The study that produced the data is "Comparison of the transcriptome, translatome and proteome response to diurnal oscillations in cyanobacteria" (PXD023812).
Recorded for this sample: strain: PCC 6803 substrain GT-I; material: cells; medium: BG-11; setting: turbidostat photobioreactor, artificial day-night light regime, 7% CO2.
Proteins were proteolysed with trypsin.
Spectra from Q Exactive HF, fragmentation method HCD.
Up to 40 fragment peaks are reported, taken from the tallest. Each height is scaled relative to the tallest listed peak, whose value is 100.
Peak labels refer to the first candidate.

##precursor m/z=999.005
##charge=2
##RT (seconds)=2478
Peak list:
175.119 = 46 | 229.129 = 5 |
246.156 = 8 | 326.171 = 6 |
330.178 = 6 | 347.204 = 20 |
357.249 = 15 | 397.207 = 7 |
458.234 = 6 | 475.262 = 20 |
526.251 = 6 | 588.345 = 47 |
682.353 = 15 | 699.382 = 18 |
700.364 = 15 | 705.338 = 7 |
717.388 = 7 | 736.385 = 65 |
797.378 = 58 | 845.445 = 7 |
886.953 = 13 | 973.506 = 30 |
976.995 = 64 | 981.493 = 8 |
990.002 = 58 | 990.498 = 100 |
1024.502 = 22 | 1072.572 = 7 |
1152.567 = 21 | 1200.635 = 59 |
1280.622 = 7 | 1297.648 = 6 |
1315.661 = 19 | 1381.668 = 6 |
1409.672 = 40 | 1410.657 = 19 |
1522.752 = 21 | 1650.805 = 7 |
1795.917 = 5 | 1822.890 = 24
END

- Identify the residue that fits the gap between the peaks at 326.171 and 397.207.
  Subtraction gives 71.036, which matches the residue mass of alanine (A) (71.037).

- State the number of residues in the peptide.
  17 residues.

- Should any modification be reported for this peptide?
  Yes, record cyclisation to pyroglutamate on the N-terminus.

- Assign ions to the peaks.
  175.119 y1 +R
246.156 y2 +A
347.204 y3 +T
475.262 y4 +Q
588.345 y5 +L
717.388 y6 +E
845.445 y7 +Q
973.506 y8 +Q
1072.572 y9 +V
1200.635 y10 +Q
1315.661 y11 +D
736.385 y12 2+ +R
886.953 y15 2+ +TAE
326.171 b3 +[Gln->pyro-Glu]-QLT
397.207 b4 +A
526.251 b5 +E
682.353 b6 +R
797.378 b7 +D
1024.502 b9 +QV
1152.567 b10 +Q
1280.622 b11 +Q
1409.672 b12 +E
705.338 b12 2+
1522.752 b13 +L
1650.805 b14 +Q
1822.890 b16 +TA
229.129 y2-NH3
330.178 y3-NH3
458.234 y4-NH3
699.382 y6-H2O
700.364 y6-NH3
1297.648 y11-H2O
1381.668 a12
990.002 precursor-H2O 2+
990.498 precursor-NH3 2+

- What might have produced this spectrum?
  - [Gln->pyro-Glu]-QLTAERDQVQQELQTAR - 0.99

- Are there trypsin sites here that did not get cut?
  The count is 1, after R6.